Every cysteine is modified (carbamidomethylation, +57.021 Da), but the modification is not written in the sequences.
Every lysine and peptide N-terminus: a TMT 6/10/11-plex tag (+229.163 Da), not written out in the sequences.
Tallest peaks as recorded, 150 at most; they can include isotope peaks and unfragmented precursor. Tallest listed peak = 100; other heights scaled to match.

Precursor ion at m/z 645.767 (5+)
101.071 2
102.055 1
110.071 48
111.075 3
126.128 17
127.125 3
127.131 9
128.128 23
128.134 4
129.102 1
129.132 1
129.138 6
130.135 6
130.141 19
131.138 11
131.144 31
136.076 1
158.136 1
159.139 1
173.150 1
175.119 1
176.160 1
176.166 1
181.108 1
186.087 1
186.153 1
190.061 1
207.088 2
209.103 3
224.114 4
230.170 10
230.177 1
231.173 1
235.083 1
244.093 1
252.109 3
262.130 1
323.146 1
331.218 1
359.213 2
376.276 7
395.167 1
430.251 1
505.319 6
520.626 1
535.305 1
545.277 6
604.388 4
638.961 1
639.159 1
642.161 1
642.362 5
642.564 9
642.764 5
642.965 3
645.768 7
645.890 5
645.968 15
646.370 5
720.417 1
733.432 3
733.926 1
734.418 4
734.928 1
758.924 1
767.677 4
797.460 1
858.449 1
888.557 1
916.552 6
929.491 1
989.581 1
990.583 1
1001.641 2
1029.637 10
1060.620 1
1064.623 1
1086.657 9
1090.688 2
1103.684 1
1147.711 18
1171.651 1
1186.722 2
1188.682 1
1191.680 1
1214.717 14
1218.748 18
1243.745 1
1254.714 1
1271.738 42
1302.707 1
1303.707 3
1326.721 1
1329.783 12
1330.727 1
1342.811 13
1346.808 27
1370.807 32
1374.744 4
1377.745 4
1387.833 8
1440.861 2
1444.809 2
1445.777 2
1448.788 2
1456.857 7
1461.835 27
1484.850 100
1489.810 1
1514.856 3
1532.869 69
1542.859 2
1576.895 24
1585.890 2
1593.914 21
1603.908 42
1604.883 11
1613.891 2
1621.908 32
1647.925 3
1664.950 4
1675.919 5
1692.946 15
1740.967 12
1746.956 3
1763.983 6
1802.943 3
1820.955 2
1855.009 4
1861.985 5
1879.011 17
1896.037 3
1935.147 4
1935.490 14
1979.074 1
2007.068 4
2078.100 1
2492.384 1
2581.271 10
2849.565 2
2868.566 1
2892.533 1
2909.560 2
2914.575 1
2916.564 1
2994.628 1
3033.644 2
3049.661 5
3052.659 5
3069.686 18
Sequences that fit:
1. EAEKLGQGVNHAADQAGKEVEK (99%)
Formula: C128[13C]16H238N34[15N]4O44; Matched intensity: 83%; Cleavages seen: 20 of 21; Protein match: Suprabasin (SBSN, Q6UWP8); Position in protein: 490-511; Species: Homo sapiens; Measured neutral mass: 3223.799 Da; Order not fixed by the main ion series: E3-K4
Peak labels: 101.07 -> Imm-Q, 102.06 -> Imm-E, 110.07 -> Imm-H, 111.08 -> Imm-H iso1, 126.13 -> tag reporter, 127.13 -> tag reporter, 127.13 -> tag reporter, 128.13 -> tag reporter, 128.13 -> tag reporter, 129.13 -> tag reporter, 129.14 -> tag reporter, 130.14 -> tag reporter, 130.14 -> tag reporter, 131.14 -> tag reporter, 131.14 -> tag reporter, 181.11 -> int. HA-CO, 186.09 -> int. GQ, 209.10 -> int. HA, 224.11 -> int. NH-CO, 230.17 -> cleaved tag, 231.17 -> cleaved tag iso1, 244.09 -> int. DQ, 252.11 -> int. NH, 323.15 -> int. NHA, 331.22 -> a1, 359.21 -> b1, 376.28 -> y1, 395.17 -> int. HAAD, 430.25 -> b2, 505.32 -> y2, 535.31 -> y11+++, 604.39 -> y3, 642.16 -> prec-H2O^5, 642.36 -> prec-NH3^5, 642.56 -> prec-NH3^5 iso1, 642.76 -> prec-NH3^5 iso2, 642.97 -> prec-NH3^5 iso3, 645.77 -> prec^5, 645.97 -> prec^5 iso1, 733.43 -> y4, 734.42 -> b10-NH3++, 888.56 -> a4, 916.55 -> b4, 1001.64 -> a5, 1029.64 -> b5, 1086.66 -> b6, 1090.69 -> y5, 1147.71 -> y6, 1186.72 -> a7, 1214.72 -> b7, 1218.75 -> y7, 1243.75 -> a8, 1254.71 -> b8-NH3, 1271.74 -> b8, 1302.71 -> b19-NH3++, 1329.78 -> y8-NH3, 1342.81 -> a9, 1346.81 -> y8, 1370.81 -> b9, 1444.81 -> y9-NH3, 1456.86 -> a10, 1461.84 -> y9, 1484.85 -> b10, 1514.86 -> y10-H2O, 1532.87 -> y10, 1585.89 -> y11-H2O, 1593.91 -> a11, 1603.91 -> y11, 1604.88 -> b11-NH3, 1621.91 -> b11, 1664.95 -> a12, 1675.92 -> b12-NH3, 1692.95 -> b12, 1740.97 -> y12, 1746.96 -> b13-NH3, 1763.98 -> b13, 1855.01 -> y13, 1861.99 -> b14-NH3, 1879.01 -> b14, 1979.07 -> a15, 2007.07 -> b15, 2078.10 -> b16, 2492.38 -> b18

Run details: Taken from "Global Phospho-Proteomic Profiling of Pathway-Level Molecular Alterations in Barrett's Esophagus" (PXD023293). Sample origin: Homo sapiens. Protein digestion was performed with trypsin. Spectrometer: Q Exactive HF-X. Processing: isotope clusters collapsed and converted to charge 1; other peaks left as measured.